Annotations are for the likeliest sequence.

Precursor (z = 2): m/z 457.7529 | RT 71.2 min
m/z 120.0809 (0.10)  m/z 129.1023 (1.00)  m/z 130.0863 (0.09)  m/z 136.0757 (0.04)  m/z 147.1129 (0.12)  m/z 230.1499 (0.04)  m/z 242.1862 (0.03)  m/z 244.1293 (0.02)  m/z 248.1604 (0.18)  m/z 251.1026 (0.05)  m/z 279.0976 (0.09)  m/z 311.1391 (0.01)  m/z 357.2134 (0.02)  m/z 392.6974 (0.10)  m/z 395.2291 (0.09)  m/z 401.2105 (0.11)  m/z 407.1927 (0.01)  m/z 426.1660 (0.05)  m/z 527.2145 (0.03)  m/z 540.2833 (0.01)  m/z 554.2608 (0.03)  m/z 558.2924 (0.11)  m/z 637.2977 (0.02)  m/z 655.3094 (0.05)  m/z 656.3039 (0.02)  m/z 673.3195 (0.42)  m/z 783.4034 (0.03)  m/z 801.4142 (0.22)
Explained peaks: 147.1129 y1, 248.1604 y2, 395.2291 y3, 558.2924 y4, 673.3195 y5, 801.4142 y6, 401.2105 y6++, 242.1862 b2, 357.2134 b3, 129.1023 y1-H2O, 130.0863 y1-NH3, 230.1499 y2-H2O, 540.2833 y4-H2O, 655.3094 y5-H2O, 783.4034 y6-H2O, 392.6974 y6-NH3++, 244.1293 internal-KD, 251.1026 internal-DY-CO, 279.0976 internal-DY, 311.1391 internal-YF, 407.1927 internal-KDY, 426.1660 internal-DYF, 527.2145 internal-DYFT, 554.2608 internal-KDYF, 120.0809 immonium F, 136.0757 immonium Y
Match: LKDYFTK
Confidence: 99%
Mass error: +0.4 ppm; Bonds covered: 6 of 6; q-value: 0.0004; Protein match: Heterogeneous nuclear ribonucleoprotein A/B (HNRNPAB, Q99729); Protein positions: 85-91; Observed mass: 913.491 Da; Order not shown by the fragments: none

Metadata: The sample comes from Homo sapiens. The proteins were cleaved with trypsin. Mass spectrometer Orbitrap Exploris 480, fragmentation HCD.